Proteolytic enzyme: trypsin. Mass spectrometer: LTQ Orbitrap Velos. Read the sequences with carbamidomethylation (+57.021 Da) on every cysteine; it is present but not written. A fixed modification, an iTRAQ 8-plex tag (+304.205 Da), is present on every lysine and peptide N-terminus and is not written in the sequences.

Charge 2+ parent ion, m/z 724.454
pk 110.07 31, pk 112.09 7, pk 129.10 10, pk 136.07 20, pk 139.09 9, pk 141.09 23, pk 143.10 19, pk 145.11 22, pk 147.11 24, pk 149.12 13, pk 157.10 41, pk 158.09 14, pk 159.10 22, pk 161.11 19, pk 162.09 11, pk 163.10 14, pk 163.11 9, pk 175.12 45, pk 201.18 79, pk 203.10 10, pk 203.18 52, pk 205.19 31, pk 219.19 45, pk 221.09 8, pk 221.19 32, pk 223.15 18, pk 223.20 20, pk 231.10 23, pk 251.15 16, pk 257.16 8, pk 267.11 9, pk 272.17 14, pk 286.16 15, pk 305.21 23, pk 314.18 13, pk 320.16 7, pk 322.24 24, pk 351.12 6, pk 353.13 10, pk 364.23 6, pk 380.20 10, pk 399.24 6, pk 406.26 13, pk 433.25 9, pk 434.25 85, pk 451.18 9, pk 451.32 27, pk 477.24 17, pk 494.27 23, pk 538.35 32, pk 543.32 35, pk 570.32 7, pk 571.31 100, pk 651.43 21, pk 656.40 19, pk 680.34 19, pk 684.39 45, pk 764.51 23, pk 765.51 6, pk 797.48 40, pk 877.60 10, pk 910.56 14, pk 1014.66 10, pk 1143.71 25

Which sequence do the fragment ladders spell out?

Precursor m/z 724.454, charge 2+, neutral mass 1446.893 Da.

y series (read from the C-terminus; start 19.018, water plus a proton):
y1 451.32: +432.30 = K(+304.21)
y2 538.35: +87.03 = S
y3 651.43: +113.08 = L/I
y4 764.51: +113.08 = L/I
y5 877.60: +113.09 = L/I
y6 1014.66: +137.06 = H
MH+ - last y ion: 433.24 = E with the terminal +304.21

b series, reading in from the N-terminus, initial value a proton (1.007):
b1 434.25: +433.24 = E with the terminal +304.21
b2 571.31: +137.06 = H
b3 684.39: +113.08 = L/I
b4 797.48: +113.09 = L/I
b5 910.56: +113.08 = L/I
Spacing between the final b ion and MH+ minus water: 519.33 = tentatively K(+304.21) + S, order unknown

The peptide assignment is EHILLSK, for which the calculated mass is 1446.902 Da. Telling L from I takes more than these masses.

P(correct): 99%
Peak annotations:
451.32 y1
538.35 y2
651.43 y3
764.51 y4
877.60 y5
1014.66 y6
434.25 b1
571.31 b2
684.39 b3
797.48 b4
910.56 b5
406.26 a1
543.32 a2
656.40 a3
364.23 internal HIL
110.07 Imm-H
305.21 cleaved tag